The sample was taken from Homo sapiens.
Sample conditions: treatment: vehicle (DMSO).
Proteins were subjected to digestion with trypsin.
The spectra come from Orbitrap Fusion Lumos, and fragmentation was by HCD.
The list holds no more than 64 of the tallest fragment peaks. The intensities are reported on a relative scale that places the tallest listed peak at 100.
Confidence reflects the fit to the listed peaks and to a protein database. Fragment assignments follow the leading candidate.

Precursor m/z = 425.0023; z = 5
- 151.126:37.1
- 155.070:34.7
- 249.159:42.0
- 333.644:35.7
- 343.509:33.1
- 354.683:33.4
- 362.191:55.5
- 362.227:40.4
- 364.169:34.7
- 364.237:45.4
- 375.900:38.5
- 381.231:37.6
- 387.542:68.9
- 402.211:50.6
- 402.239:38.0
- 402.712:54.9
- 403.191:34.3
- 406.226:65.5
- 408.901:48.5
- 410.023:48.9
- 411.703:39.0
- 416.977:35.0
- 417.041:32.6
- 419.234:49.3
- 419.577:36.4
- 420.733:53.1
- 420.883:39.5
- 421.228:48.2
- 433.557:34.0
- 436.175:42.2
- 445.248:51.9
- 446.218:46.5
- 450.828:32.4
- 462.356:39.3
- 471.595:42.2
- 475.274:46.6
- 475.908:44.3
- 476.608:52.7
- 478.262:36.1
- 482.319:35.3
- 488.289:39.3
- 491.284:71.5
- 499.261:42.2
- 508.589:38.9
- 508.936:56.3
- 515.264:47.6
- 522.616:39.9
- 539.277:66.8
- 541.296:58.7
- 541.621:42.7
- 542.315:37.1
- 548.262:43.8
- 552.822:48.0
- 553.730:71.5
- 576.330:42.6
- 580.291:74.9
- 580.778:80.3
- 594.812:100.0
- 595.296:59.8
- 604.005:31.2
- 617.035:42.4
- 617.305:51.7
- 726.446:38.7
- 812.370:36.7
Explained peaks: -
Sequences that fit: no reliable match
Observed mass: 2119.975 Da